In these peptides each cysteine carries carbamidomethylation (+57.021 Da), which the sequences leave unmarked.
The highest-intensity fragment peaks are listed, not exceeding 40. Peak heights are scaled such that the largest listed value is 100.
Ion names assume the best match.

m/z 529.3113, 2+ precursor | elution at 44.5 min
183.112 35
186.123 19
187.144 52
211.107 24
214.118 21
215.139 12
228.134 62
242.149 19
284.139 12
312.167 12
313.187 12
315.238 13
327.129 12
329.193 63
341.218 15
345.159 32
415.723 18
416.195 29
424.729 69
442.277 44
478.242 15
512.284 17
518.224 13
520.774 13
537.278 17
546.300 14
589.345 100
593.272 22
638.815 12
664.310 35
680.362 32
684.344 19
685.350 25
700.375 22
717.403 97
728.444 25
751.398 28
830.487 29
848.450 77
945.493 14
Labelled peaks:
- y3 +PGR, 329.193
- y4 +I, 442.277
- y5 +F, 589.345
- y6 +Q, 717.403
- y7 +L, 830.487
- b3 +GGI, 228.134
- b4 +L, 341.218
- y3-NH3, 312.167
- y6-NH3, 700.375
Matches: {"GGILQFIPGR": 0.99}
PTMs: none
Error: +0.0 ppm
Intensity explained: 37%
Protein match: Alpha-1,2-galactosyltransferase-like protein (CTHT_0007880, G0RZW6)
Residues the ladder does not order: G1-I3, P8-R10

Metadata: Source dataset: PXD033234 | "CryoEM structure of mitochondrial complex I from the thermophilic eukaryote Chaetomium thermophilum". Biological source: Thermochaetoides thermophila. Sample details: material: purified mitochondrial complex I. Proteins were cut into peptides with trypsin. Instrument: Orbitrap Fusion Lumos, HCD.